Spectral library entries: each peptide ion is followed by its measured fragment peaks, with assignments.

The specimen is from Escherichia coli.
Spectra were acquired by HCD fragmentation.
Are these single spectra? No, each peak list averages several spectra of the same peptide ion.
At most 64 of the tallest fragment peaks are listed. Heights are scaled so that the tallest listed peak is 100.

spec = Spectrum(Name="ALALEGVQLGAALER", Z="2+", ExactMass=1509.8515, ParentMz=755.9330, peaks=[(101.0709,11,"imm. Q"),(102.0550,11,"imm. E"),(110.0714,45),(112.0870,7,"imm. R-NH3"),(120.0809,34),(129.1025,34),(130.0865,15),(136.0759,31),(141.1024,7),(143.1182,11,"LG-CO internal"),(147.1131,21),(155.0817,8),(157.1337,64,"a2"),(158.0926,9,"y1-NH3"),(159.0768,6,"EG-CO internal"),(159.0919,13),(169.0973,7),(169.1338,23),(171.1131,11,"LG internal"),(173.1285,11),(175.1192,60,"y1"),(183.1132,7),(183.1494,12),(185.1287,100,"b2"),(185.1649,6),(187.0716,7,"EG internal"),(187.1079,5),(187.1444,8),(197.1286,21),(199.1807,10),(200.1036,6,"GAA internal"),(200.1393,7,"VQ-CO internal"),(201.1235,14),(211.1443,14),(215.1393,21,"LE-CO internal"),(227.1758,8),(228.1345,12,"VQ internal"),(229.1186,7),(240.1348,6),(243.1339,17,"LE internal"),(251.1507,6),(256.1659,56,"b3"),(258.1089,7),(258.1444,10),(285.1567,6,"GVQ internal"),(300.1550,9,"LEG internal"),(304.1625,6,"y2"),(314.1714,24,"ALE internal"),(326.1729,6),(353.1828,7),(371.1930,6,"ALEG internal"),(385.2096,5,"AALE internal"),(488.2841,7,"y4"),(616.3425,32,"y6"),(729.4266,22,"y7"),(746.4131,15),(840.4618,8,"y8-NH3"),(857.4840,37,"y8"),(956.5548,11,"y9"),(1013.5747,57,"y10"),(1124.6117,7,"y11-H2O"),(1142.6194,40,"y11"),(1255.7032,13,"y12"),(1326.7423,11,"y13")])
P(correct): 99%

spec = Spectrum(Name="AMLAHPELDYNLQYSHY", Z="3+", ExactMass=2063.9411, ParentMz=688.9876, peaks=[(147.0763,22),(147.1127,34),(175.0899,79,"a2"),(175.1190,15),(183.1125,32),(187.0711,20),(200.1392,24),(201.1238,27),(202.0826,15),(203.0847,36,"b2"),(204.1341,22),(209.1033,20),(211.1075,17),(212.1029,14),(221.1281,52),(225.0979,50),(227.1024,17),(228.1339,55),(229.1183,21),(243.1336,29),(251.1030,14),(258.1445,30),(260.1966,65),(273.1193,16),(275.1710,44),(278.1131,14),(297.1554,23),(298.1394,42),(300.1553,42),(301.1299,14,"y2-H2O"),(301.7856,64),(315.1662,16),(319.1396,100,"y2"),(322.1870,47,"LAH internal"),(341.1825,18),(369.1764,16),(370.1522,14),(371.2287,20),(388.1613,27,"y3-H2O"),(388.2547,30),(389.2389,18),(402.2455,16),(406.1718,55,"y3"),(412.2262,14),(429.1981,69),(429.2324,23),(455.2142,17,"PELD internal"),(496.2703,34,"a5"),(524.2644,61,"b5"),(569.2345,63,"y4"),(618.3208,37),(679.2820,27,"y5-H2O"),(680.2664,37,"y5-NH3"),(697.2943,30,"y5"),(717.8776,32),(731.4042,26),(776.3919,20),(810.3765,35,"y6"),(863.4458,14,"b8"),(924.4228,16,"y7"),(978.4703,79,"b9"),(1141.5376,29,"b10"),(1255.5767,38,"b11"),(1434.7523,19)])
P(correct): 99%

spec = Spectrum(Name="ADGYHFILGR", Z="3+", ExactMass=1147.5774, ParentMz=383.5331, peaks=[(120.0811,20,"imm. F"),(129.1024,7),(136.0759,43,"imm. Y"),(138.0665,4),(141.0660,42),(141.1020,3),(143.1179,2,"LG-CO internal"),(147.1129,2),(158.0927,12,"y1-NH3"),(159.0769,14,"a2"),(159.0912,2),(166.0611,3),(171.1130,7,"LG internal"),(172.1084,3),(173.0565,2,"DG internal"),(175.1193,26,"y1"),(183.1492,5),(187.0714,9,"b2"),(193.0976,9),(199.1808,6,"IL-CO internal"),(213.0872,5),(215.1144,10,"y2-NH3"),(227.1752,3,"IL internal"),(232.1404,14,"y2"),(233.1653,8,"FI-CO internal"),(235.1191,5),(255.1457,3),(257.1399,14,"HF-CO internal"),(261.1601,9,"FI internal"),(270.1085,4),(273.1344,3,"YH-CO internal"),(284.1034,3),(284.1969,3,"ILG internal"),(285.1349,17,"HF internal"),(295.1181,2),(301.1290,7,"YH internal"),(302.5300,5),(322.1847,2),(323.1140,2),(328.1986,11,"y3-NH3"),(340.1406,18),(345.2247,28,"y3"),(358.1515,13,"GYH internal"),(371.7218,38,"y6²⁺"),(380.2095,4),(398.2183,3,"HFI internal"),(427.1723,3),(445.1828,4),(455.1692,4),(458.3091,51,"y4"),(464.2458,5),(473.1784,7,"DGYH internal"),(481.7640,4,"y8²⁺"),(505.2200,3,"GYHF internal"),(511.3030,2,"HFIL internal"),(530.2728,2,"y9-H2O²⁺"),(539.2765,3,"y9²⁺"),(555.3620,5),(588.3521,3,"y5-NH3"),(592.2512,2),(602.2329,3),(605.3777,100,"y5"),(620.2470,3),(742.4362,23,"y6")])
P(correct): 99%

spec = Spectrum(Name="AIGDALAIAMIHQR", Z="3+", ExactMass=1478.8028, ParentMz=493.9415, peaks=[(102.0555,6),(104.0533,9,"imm. M"),(110.0717,24,"imm. H"),(115.0871,6),(116.0709,24),(120.0810,16),(129.1025,12),(136.0759,16),(143.1179,8),(147.1130,6),(155.0815,5),(157.1337,100,"a2"),(171.1130,6),(173.1283,5),(175.0872,6),(175.1191,9,"y1"),(183.1129,5),(183.1495,18),(185.1651,12),(187.1440,7),(197.1288,5),(201.1228,10),(211.1442,14),(213.1599,7),(215.1392,13),(217.1338,11),(226.1191,5),(229.1167,7),(229.1552,22),(235.1432,7),(244.0930,31,"GDA internal"),(244.1293,7),(251.1484,6),(261.1236,7),(267.1162,8),(279.1345,8),(282.1815,6),(284.1239,5),(303.1778,6,"y2"),(311.1713,5),(315.1300,8),(329.1835,7),(362.1805,6),(380.1913,31),(381.2502,6),(383.1905,5),(400.2210,8,"a5"),(415.1618,5),(428.2140,13,"b5"),(437.7374,14),(440.2380,15,"y3"),(470.2634,5,"y8²⁺"),(475.2577,10),(553.3216,11,"y4"),(560.3542,6),(660.3053,6),(684.3618,21,"y5"),(692.3965,5),(755.3987,48,"y6"),(758.4587,5),(777.4156,11),(855.4621,5),(868.4823,30,"y7"),(939.5200,30,"y8")])
P(correct): 99%